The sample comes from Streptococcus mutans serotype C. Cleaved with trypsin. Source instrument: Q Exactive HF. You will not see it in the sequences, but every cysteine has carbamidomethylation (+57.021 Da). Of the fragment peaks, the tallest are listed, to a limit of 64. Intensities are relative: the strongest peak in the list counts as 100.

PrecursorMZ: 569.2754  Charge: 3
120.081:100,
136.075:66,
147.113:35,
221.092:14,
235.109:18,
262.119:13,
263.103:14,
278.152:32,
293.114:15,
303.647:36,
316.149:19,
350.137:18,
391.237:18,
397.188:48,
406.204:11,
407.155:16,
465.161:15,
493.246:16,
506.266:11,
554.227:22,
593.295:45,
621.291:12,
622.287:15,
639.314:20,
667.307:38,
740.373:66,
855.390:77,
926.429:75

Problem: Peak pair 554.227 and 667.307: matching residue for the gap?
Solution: For a gap of 113.080, the match is leucine or isoleucine (L/I), with residue mass 113.084.

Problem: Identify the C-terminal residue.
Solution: Lysine, written K.

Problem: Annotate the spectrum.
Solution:
m/z 120.081: immonium F
m/z 136.075: immonium Y
m/z 147.113: y(1)
m/z 221.092: internal GY
m/z 235.109: internal FS
m/z 262.119: b(3)
m/z 263.103: internal DF
m/z 278.152: y(2)
m/z 293.114: internal YE
m/z 316.149: internal SDL
m/z 350.137: internal GYE
m/z 391.237: y(3)
m/z 407.155: internal GGYE
m/z 465.161: internal DFSD
m/z 506.266: y(4)
m/z 554.227: b(5)
m/z 593.295: y(5)
m/z 639.314: a(6)
m/z 667.307: b(6)
m/z 740.373: y(6)
m/z 855.390: y(7)
m/z 926.429: y(8)

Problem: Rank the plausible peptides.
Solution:
  FGGYELLADFSDLMK (prob. 99%)

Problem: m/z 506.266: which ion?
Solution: The peak at m/z 506.266 is the ion y(4), which here means the last 4 residues (DLMK), charge 1+.

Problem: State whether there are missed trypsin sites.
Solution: Zero missed sites.

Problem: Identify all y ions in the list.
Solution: y1, y2, y3, y4, y5, y6, y7 and y8.

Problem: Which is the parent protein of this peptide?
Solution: Aminoacyltransferase (IGS65_004440, A0AAX1K6G2), residues 190 to 204.